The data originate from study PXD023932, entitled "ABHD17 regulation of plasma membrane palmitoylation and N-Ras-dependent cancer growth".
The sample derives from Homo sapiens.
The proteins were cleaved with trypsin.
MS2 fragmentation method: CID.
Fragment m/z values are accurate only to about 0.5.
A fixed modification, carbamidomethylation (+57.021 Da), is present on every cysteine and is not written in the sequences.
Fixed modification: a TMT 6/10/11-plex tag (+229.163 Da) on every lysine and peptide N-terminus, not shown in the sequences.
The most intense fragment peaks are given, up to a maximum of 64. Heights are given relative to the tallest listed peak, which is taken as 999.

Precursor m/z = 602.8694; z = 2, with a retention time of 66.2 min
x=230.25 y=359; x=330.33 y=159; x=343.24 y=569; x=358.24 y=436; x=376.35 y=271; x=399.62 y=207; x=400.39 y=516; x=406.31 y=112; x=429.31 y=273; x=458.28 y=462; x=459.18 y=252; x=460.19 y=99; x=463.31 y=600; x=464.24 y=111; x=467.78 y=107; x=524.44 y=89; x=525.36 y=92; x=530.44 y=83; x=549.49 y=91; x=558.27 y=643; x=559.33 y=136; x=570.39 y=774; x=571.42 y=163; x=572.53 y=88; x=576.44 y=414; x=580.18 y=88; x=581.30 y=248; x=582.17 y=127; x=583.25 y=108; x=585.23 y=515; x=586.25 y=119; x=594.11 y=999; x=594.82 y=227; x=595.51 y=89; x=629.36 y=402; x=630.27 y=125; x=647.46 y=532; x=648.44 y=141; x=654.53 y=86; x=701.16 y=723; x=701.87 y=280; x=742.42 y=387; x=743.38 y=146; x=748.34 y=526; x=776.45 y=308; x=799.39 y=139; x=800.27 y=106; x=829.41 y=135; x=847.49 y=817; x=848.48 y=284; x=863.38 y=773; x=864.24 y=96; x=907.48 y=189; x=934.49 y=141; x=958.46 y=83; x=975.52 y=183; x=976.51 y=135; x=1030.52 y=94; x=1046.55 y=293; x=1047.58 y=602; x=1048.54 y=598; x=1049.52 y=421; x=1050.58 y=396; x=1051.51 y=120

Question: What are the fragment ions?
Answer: 358.24 = b1, 376.35 = y1, 429.31 = b2, 463.31 = y2, 464.24 = y2 M+1, 558.27 = b3, 576.44 = y3, 594.11 = p-H2O²⁺, 629.36 = b4, 630.27 = b4 M+1, 647.46 = y4, 648.44 = y4 M+1, 742.42 = b5, 743.38 = b5 M+1, 776.45 = y5, 829.41 = b6, 847.49 = y6, 848.48 = y6 M+1

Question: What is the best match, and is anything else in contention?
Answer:
#1 QAEAISK | 0.99

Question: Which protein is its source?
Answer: KRR1 small subunit processome component homolog (KRR1, Q13601), residues 306 to 312.

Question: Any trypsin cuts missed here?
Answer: Missed sites: 0.

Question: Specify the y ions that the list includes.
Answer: y1, y2, y3, y4, y5 and y6.

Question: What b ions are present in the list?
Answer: b1, b2, b3, b4, b5 and b6.